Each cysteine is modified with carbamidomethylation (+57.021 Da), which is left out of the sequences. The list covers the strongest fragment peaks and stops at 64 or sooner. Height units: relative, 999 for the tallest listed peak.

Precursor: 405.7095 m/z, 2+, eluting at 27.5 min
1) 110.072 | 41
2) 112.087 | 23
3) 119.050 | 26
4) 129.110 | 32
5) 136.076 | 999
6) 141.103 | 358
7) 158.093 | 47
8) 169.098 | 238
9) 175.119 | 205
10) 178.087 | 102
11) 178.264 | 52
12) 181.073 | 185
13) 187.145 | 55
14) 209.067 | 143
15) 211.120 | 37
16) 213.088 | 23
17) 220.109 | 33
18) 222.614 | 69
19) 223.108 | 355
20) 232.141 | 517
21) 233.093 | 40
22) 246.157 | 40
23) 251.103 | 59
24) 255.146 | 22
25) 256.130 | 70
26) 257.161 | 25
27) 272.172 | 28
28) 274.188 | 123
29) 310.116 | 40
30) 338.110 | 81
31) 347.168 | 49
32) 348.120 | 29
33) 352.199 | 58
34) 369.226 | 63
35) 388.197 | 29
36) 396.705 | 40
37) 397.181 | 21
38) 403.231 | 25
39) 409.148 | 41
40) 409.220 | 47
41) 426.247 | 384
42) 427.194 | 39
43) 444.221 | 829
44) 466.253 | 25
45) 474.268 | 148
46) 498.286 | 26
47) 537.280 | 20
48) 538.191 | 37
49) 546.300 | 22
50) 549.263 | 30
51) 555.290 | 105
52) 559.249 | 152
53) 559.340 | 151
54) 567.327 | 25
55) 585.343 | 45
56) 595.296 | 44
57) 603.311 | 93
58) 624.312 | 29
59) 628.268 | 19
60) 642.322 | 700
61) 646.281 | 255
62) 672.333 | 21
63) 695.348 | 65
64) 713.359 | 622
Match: PASEGPPR
Certainty: very high, 99%
Alternative assignments: none found
Modifications: none; Molecular formula: C34H55N11O12; Calculated mass: 809.4032 Da; Precursor error: +1.6 ppm; Backbone bonds with an ion: 7 of 7; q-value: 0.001; Taxon: Rhizobium etli; Measured neutral mass: 809.404 Da; Order not shown by the fragments: none
Assignments:
y6	642.322
y7	713.359
y4	426.247
a2	141.103
b2	169.098
y1	175.119
y5	555.290
b3	256.130
y7-H2O	695.348
y3	369.226
y3-NH3	352.199
y4-NH3	409.220
y1-NH3	158.093
p-H2O++	396.705
y6-H2O	624.312
y2	272.172
immonium R-NH3	112.087
y2-NH3	255.146
y5-H2O	537.280

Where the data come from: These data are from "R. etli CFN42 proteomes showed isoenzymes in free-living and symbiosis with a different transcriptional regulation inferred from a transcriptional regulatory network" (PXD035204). The specimen is from Rhizobium etli CFN 42. The sample: strain: CFN42; material: free-living cells; setting: free-living culture; time: 6 h growth; medium: minimal medium with ammonium chloride and succinate. The peptides come from proteins digested with trypsin. The fragmentation method was HCD, and the measurements were made on LTQ.